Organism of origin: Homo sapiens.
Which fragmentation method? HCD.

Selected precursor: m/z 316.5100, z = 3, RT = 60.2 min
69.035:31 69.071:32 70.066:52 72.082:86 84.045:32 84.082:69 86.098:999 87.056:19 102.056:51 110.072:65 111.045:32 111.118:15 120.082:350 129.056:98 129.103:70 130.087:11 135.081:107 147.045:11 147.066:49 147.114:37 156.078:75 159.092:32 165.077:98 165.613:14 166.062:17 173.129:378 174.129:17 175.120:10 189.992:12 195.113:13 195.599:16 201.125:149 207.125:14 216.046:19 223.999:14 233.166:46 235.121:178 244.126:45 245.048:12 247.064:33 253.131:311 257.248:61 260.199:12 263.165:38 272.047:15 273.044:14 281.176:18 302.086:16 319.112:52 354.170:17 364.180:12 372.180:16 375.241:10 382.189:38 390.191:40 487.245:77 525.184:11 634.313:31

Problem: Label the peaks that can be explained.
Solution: 86.098 = L/I immonium; 173.129 = a2; 120.082 = F immonium; 253.131 = y2; 235.121 = y2-H2O; 201.125 = b2; 487.245 = y4; 156.078 = y1; 110.072 = H immonium; 70.066 = P immonium; 244.126 = y4++; 390.191 = y3; 382.189 = internal FPH; 634.313 = y5; 372.180 = y3-H2O; 195.599 = y3++

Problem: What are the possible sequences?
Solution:
* LSLFPHPH (99%)

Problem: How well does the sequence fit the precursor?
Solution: Referenced to the computed m/z of 316.5081, the error is +6.0 ppm.

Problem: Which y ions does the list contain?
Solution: y1, y2, y3, y4 and y5.

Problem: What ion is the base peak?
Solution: It is L/I immonium at m/z 86.098: the immonium ion of leucine or isoleucine.